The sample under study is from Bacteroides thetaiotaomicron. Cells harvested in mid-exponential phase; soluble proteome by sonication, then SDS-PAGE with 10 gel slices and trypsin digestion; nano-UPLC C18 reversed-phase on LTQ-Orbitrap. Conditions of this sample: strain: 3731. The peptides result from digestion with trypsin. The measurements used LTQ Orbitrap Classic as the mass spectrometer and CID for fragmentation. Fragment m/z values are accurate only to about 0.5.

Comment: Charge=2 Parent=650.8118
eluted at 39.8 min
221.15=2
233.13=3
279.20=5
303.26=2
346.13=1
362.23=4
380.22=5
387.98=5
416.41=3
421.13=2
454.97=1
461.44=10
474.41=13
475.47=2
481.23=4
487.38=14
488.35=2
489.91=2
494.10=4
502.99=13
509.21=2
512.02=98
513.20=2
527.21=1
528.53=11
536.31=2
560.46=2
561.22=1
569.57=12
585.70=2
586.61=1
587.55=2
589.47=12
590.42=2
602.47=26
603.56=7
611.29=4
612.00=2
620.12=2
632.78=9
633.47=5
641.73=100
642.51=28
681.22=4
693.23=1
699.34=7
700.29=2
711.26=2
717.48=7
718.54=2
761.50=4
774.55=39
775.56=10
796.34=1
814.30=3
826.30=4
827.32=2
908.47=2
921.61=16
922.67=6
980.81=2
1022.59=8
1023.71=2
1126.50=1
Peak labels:
303.26 y2
416.41 y3
487.38 y4
602.47 y5
717.48 y6
774.55 y7
387.98 y7++
921.61 y8
461.44 y8++
1022.59 y9
512.02 y9++
569.57 y10++
279.20 b2
380.22 b3
699.34 b6
814.30 b7
502.99 y9-H2O++
362.23 b3-H2O
796.34 b7-H2O
641.73 precursor-H2O++
488.35 y4 iso1
603.56 y5 iso1
700.29 b6 iso1
718.54 y6 iso1
775.56 y7 iso1
922.67 y8 iso1
1023.71 y9 iso1
Matches:
1) YDTFGDDALKR (0.99)
Formula: C57H85N15O20
Calculated monoisotopic mass: 1299.6095 Da
Precursor error: -0.4 ppm
Cleavages seen: 9 of 10
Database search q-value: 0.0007
Measured neutral mass: 1299.609 Da